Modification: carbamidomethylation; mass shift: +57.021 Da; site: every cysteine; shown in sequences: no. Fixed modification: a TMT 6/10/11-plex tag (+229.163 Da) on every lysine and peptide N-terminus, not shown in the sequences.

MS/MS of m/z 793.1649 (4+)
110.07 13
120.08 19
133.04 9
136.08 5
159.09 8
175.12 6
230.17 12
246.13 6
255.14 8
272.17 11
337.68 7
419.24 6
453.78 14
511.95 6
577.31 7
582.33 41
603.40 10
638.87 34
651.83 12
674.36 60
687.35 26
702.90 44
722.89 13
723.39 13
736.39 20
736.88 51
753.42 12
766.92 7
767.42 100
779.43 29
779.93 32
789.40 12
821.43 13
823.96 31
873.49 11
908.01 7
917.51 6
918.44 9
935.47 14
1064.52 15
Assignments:
* 175.12 = y1 +R
* 272.17 = y2 +P
* 419.24 = y3 +F
* 577.31 = y5 +SA
* 674.36 = y6 +P
* 337.68 = y6²⁺
* 821.43 = y7 +F
* 935.47 = y8 +N
* 1064.52 = y9 +E
* 453.78 = b4²⁺
* 582.33 = b6²⁺ +QE
* 638.87 = b7²⁺ +L
* 702.90 = b8²⁺ +Q
* 767.42 = b9²⁺ +E
* 823.96 = b10²⁺ +I
* 873.49 = b11²⁺ +V
* 255.14 = y2-NH3
* 918.44 = y8-NH3
* 908.01 = b12-H2O²⁺
* 120.08 = imm. F
* 133.04 = imm. C(cam)
* 230.17 = cleaved tag
Likeliest peptide: FKGDQELQEIVSCIENFPSAFPR
Conf.: very strong, 99%
Modified residues: only the fixed ones
Elemental formula: C137[13C]8H223N33[15N]2O42S
Error: -0.5 ppm
Matched intensity: 63%
Residues the ladder does not order: F1-D4, Q5-E6, S12-I14, S19-A20

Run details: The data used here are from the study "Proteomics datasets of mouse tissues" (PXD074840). Sample species: Mus musculus. Recorded for this sample: strain: C57BL/6N; sex: male and female mixed in TMT set. Protease for the digest: trypsin. Instrument: Orbitrap Exploris 240; fragmentation: HCD.